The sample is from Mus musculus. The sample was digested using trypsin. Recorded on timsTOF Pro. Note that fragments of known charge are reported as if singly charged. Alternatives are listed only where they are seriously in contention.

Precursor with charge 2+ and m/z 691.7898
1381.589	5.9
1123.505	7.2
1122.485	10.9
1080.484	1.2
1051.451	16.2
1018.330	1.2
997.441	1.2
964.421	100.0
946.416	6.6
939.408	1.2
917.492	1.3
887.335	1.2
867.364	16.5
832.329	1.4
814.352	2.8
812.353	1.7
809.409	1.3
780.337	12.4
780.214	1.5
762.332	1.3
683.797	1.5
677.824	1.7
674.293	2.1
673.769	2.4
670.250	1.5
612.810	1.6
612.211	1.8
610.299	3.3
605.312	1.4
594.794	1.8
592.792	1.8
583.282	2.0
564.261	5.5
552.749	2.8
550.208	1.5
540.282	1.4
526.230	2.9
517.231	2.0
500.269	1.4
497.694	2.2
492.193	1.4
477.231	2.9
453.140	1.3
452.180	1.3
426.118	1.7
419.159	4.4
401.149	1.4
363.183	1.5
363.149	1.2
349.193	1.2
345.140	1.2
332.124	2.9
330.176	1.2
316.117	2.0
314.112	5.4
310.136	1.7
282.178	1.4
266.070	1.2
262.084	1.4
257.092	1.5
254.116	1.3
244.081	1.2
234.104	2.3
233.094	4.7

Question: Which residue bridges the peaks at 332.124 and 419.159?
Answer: Subtraction gives 87.035, which matches the residue mass of serine (S) (87.032).

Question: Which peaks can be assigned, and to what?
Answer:
363.18 → y3 +ESK
477.23 → y4 +N
564.26 → y5 +S
780.34 → y7 +SE
867.36 → y8 +S
964.42 → y9 +P
1051.45 → y10 +S
526.23 → y10^2+
1122.49 → y11 +A
332.12 → b3 +EMA
419.16 → b4 +S
762.33 → y7-H2O
946.42 → y9-H2O
517.23 → y10-H2O^2+
552.75 → y11-H2O^2+
314.11 → b3-H2O
401.15 → b4-H2O
233.09 → a2

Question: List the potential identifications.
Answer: EMASPSSESNESK
How sure: 0.99